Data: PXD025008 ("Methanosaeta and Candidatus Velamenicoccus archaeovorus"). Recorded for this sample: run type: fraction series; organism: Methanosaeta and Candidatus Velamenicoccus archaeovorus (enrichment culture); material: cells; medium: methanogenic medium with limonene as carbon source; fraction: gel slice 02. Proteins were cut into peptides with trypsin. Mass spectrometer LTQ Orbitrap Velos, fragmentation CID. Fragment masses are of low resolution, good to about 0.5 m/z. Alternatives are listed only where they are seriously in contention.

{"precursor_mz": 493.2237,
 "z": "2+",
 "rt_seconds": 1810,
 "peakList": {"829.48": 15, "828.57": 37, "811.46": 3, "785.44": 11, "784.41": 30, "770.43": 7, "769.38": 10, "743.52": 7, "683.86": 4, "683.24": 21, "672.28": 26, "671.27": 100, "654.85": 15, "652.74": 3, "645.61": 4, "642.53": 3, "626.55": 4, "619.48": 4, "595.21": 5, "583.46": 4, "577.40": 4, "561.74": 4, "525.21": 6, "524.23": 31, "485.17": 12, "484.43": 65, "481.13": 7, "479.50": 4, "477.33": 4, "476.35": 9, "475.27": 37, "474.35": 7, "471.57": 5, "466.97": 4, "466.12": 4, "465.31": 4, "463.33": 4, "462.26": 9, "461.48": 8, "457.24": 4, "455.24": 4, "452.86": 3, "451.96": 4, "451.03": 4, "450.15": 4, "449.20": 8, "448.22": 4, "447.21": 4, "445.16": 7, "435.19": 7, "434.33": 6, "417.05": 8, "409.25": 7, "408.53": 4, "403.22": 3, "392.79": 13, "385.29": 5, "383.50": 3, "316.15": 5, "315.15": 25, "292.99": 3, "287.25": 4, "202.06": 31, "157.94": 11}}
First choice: SNIFDSM(ox)R - very high
Theoretical neutral mass: 984.4335 Da; Precursor error: -0.6 ppm; Explained intensity: 54%; Backbone bonds with an ion: 5 of 7; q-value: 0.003; Order not fixed by the main ion series: S1-N2, S6-M7
Marked peaks:
  671.27 y5
  484.43 precursor-H2O(2+)
  202.06 b2
  524.23 y4
  784.41 y6
  672.28 y5 M+1
  315.15 b3
  392.79 y6(2+)
  485.17 precursor-NH3(2+)
  785.44 y6 M+1
  462.26 b4
  445.16 b4-NH3
  409.25 y3
  525.21 y4 M+1
  287.25 a3
  463.33 b4 M+1
  577.40 b5
  811.46 b7